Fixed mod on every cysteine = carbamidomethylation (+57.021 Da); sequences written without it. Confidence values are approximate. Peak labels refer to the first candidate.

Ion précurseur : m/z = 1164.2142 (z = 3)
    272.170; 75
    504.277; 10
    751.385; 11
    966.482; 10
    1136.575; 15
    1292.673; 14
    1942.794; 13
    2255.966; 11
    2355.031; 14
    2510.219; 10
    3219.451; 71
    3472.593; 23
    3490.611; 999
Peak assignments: y2 +PR at 272.170 | y7 at 751.385 | y9 +NT at 966.482 | y11 +AV at 1136.575 | y13 +GV at 1292.673 | y24 at 2510.219 | b20 at 2255.966 | b21 +V at 2355.031 | b30 at 3219.451 | parent at 3490.611
Best hit: GEGCWLYDQDGRDYLDLAAGVAVNTLGHGDPR (confidence 0.60); or none of these (confidence 0.40)

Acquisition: Taxonomy: Caulobacter vibrioides NA1000. Recorded for this sample: strain: NA1000; material: whole cells. Proteolytic enzyme: trypsin. The mass spectrometer used for acquisition was timsTOF Pro.